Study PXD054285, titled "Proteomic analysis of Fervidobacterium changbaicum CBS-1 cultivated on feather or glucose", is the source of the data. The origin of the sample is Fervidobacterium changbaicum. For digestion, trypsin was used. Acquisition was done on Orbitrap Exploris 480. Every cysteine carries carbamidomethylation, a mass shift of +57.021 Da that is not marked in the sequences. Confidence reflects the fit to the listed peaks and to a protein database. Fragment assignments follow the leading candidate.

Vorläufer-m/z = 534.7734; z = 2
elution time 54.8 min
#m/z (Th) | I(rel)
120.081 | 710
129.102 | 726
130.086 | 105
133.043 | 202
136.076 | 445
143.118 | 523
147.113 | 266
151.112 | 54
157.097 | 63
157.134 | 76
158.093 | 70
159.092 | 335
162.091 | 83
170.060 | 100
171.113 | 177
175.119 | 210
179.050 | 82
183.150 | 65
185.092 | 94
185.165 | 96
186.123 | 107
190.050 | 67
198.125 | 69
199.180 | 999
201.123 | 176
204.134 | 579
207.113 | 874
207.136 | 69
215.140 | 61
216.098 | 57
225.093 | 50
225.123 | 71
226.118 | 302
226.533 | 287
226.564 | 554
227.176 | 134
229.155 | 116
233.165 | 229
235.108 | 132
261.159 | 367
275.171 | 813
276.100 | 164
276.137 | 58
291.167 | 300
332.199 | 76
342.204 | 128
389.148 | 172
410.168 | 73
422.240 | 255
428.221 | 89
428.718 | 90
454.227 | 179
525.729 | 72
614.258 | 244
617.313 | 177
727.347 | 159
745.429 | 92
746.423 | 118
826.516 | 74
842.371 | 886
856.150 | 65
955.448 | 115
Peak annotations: y1 (147.113); y2 (204.134); y3 (291.167); y4 (454.227); y5 (614.258); y6 (727.347); y7 (842.371); y8 (955.448); b2 (227.176); b3 (342.204); y1-H2O (129.102); y1-NH3 (130.086); y2-H2O (186.123); a2 (199.180); DLC internal (389.148); Imm-C(cam) (133.043); Imm-Y (136.076)
Candidate: LIDLCYSGK
Reliability: almost certain
Next best: none close
Molecular formula: C47H77N11O15S
Calculated mass: 1067.5321 Da
Source protein: Probable butyrate kinase (buk, A0ABX5QPX2)
Location: 222-230
Observed mass: 1067.532 Da
Specificity: one end was not made by the enzyme
Residues whose order the peaks leave open: none